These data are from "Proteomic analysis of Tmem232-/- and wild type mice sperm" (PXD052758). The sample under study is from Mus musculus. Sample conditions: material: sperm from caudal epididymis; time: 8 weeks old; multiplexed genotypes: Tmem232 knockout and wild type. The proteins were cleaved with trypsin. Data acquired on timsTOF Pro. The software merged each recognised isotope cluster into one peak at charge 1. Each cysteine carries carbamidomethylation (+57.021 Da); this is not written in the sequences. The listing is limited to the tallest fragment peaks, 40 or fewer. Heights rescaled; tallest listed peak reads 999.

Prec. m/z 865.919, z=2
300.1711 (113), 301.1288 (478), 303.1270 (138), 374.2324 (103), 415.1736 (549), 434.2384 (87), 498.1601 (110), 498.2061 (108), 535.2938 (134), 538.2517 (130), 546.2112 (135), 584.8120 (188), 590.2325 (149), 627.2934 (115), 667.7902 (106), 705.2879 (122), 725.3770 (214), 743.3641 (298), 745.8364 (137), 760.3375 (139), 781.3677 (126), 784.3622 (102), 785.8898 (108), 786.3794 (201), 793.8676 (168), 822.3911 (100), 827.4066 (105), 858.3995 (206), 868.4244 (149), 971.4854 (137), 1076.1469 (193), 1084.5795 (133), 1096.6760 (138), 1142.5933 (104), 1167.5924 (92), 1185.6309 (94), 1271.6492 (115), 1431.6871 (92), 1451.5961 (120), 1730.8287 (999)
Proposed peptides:
- YHNMTLLDAHTWTK (99%)
Taxon: Mus musculus | Observed mass: 1729.823 Da
Fragment matches: b2 = 301.13, b3 = 415.17, y3 = 434.24, y4 = 535.29, b4 = 546.21, y10-NH3²⁺ = 584.81, y6-H2O = 725.38, b6 = 760.34, b13-NH3²⁺ = 784.36, y7 = 858.40, y8 = 971.49, y9 = 1084.58, y10-H2O = 1167.59, y10 = 1185.63, precursor = 1730.83